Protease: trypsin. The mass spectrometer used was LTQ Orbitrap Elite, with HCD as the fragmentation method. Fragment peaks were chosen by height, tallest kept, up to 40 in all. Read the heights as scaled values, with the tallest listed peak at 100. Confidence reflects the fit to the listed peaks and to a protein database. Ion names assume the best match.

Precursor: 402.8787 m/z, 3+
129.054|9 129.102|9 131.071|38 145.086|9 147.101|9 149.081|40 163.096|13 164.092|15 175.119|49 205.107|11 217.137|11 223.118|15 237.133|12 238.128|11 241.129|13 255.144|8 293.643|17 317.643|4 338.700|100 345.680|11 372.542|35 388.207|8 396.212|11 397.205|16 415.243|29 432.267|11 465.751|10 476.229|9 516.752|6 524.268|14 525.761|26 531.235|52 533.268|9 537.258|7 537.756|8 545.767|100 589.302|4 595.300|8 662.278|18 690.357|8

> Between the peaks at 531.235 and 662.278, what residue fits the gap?
Gap: 131.043 | Match: methionine (M) | Residue mass: 131.040

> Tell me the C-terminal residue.
That is arginine (R).

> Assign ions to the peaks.
y(1): 175.12
y(3): 432.27
y(5)++: 338.70
y(6)++: 396.21
b(4): 531.24
b(5): 662.28
b(8)++: 516.75
y(3)-NH3: 415.24
y(7)-NH3++: 465.75
y(8)-NH3++: 545.77
a(3): 388.21
parent-NH3+++: 397.21

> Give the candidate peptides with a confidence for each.
VC[+57.0215]RDMITRR [0.99]

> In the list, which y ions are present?
y1, y3, y5 and y6.